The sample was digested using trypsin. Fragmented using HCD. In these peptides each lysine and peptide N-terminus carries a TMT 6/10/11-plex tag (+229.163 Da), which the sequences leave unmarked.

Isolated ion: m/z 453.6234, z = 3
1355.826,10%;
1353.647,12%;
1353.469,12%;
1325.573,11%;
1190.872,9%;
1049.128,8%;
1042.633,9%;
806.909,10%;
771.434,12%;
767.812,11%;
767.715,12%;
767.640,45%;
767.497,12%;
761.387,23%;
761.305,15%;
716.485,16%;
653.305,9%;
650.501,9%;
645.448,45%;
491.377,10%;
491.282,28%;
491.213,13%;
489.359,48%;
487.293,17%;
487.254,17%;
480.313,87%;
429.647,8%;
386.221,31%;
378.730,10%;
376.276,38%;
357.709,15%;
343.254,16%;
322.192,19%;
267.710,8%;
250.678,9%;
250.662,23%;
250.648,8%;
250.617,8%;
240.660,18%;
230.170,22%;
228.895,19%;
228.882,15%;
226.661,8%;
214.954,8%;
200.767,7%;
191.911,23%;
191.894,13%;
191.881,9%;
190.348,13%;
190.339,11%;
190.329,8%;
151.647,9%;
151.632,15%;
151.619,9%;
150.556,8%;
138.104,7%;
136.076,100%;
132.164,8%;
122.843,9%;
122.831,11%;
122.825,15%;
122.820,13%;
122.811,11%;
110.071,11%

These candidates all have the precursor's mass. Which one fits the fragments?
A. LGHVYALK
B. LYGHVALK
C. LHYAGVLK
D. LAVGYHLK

The answer is C.

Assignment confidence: firm
Fragment matches:
- imm H, 110.071
- imm Y, 136.076
- intact tag, 230.170
- b2++, 240.660
- b3++, 322.192
- b1, 343.254
- b4++, 357.709
- y1, 376.276
- b5++, 386.221
- b2, 480.313
- y2, 489.359
- y4, 645.448
- y5, 716.485
- b5, 771.434